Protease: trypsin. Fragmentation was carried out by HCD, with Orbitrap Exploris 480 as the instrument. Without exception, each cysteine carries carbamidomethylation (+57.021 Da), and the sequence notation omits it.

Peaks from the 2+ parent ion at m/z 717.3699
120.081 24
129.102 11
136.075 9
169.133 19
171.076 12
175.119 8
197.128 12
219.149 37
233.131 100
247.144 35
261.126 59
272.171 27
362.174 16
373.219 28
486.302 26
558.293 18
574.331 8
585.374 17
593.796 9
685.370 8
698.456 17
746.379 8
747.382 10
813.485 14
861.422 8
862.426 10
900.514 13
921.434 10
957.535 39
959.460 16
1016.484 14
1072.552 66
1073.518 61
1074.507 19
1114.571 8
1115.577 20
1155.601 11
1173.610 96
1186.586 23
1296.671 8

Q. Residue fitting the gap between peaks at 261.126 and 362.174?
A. Here the gap is 101.048, a match for threonine (T) with its residue mass of 101.048.

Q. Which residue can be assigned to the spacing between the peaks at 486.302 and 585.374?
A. The residue mass of valine (V) is 99.068, which matches the gap of 99.072.

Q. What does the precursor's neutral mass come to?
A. The value is 1432.725 Da, the product of (m/z − 1.00728) and 2.

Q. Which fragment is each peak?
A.
* 175.119 = y1+
* 272.171 = y2+
* 373.219 = y3+
* 486.302 = y4+
* 585.374 = y5+
* 698.456 = y6+
* 813.485 = y7+
* 900.514 = y8+
* 957.535 = y9+
* 1072.552 = y10+
* 1173.610 = y11+
* 261.126 = b2+
* 362.174 = b3+
* 1155.601 = y11-H2O+
* 197.128 = b2-CH4SO+
* 233.131 = a2+
* 685.370 = p-CH4SO++

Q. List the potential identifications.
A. M[Oxidation]LTDGSDLVLTPR, probability 99%

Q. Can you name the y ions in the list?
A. y1, y2, y3, y4, y5, y6, y7, y8, y9, y10 and y11.